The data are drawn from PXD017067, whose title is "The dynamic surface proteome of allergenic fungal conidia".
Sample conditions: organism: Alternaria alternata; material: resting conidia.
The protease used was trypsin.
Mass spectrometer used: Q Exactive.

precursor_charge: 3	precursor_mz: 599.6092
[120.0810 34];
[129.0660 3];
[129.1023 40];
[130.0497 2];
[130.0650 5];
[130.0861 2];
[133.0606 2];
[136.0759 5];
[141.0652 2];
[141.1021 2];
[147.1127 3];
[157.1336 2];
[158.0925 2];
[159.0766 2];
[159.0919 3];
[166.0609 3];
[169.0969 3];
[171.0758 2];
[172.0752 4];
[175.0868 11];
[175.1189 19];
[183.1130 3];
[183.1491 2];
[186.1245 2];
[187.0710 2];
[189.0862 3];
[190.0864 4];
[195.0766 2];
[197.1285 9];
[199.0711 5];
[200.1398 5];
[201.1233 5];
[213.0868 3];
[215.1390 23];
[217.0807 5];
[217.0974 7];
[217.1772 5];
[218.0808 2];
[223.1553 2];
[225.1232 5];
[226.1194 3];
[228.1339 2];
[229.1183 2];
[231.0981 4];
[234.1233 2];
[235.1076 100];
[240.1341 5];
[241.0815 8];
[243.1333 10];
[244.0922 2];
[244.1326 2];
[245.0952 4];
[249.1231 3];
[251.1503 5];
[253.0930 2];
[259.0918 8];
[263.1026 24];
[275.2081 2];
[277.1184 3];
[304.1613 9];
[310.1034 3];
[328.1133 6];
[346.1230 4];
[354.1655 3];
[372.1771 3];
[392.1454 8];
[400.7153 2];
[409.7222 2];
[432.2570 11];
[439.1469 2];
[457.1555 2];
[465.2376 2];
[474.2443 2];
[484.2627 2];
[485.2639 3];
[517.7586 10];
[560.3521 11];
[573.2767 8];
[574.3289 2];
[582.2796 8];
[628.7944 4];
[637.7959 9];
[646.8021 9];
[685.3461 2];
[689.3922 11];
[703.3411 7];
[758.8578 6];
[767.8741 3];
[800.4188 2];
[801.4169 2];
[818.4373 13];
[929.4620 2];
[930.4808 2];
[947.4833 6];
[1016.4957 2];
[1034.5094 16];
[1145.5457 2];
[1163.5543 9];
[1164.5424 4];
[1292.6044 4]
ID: DFELEESEEEKKER, 0.99
PTMs: none; Monoisotopic mass: 1795.8112 Da; Error: -3.0 ppm; Matched intensity: 69%; Bond coverage: 12 of 13; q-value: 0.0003; Stretches of unproven order: D1-F2
Marked peaks: 120.0810 (imm F); 158.0925 (y1-NH3+); 175.1189 (y1+); 189.0862 (internal ES-CO); 199.0711 (internal ES-H2O); 215.1390 (internal EL-CO); 217.0807 (internal ES); 225.1232 (internal EL-H2O); 231.0981 (internal EE-CO); 235.1076 (a2+); 241.0815 (internal EE-H2O); 243.1333 (internal EL); 245.0952 (b2-H2O+); 249.1231 (internal FE-CO); 259.0918 (internal EE); 263.1026 (b2+); 277.1184 (internal FE); 304.1613 (y2+); 328.1133 (internal EES-H2O); 346.1230 (internal EES); 354.1655 (internal ELE-H2O); 372.1771 (internal ELE); 392.1454 (b3+); 400.7153 (y6-H2O++); 409.7222 (y6++); 432.2570 (y3+); 465.2376 (y7-H2O++); 474.2443 (y7++); 517.7586 (y8++); 560.3521 (y4+); 573.2767 (y9-H2O++); 582.2796 (y9++); 637.7959 (y10-H2O++); 646.8021 (y10++); 689.3922 (y5+); 703.3411 (y11++); 758.8578 (y12-H2O++); 800.4188 (y6-H2O+); 801.4169 (y6-NH3+); 818.4373 (y6+); 929.4620 (y7-H2O+); 947.4833 (y7+); 1016.4957 (y8-H2O+); 1034.5094 (y8+); 1145.5457 (y9-H2O+); 1163.5543 (y9+); 1292.6044 (y10+)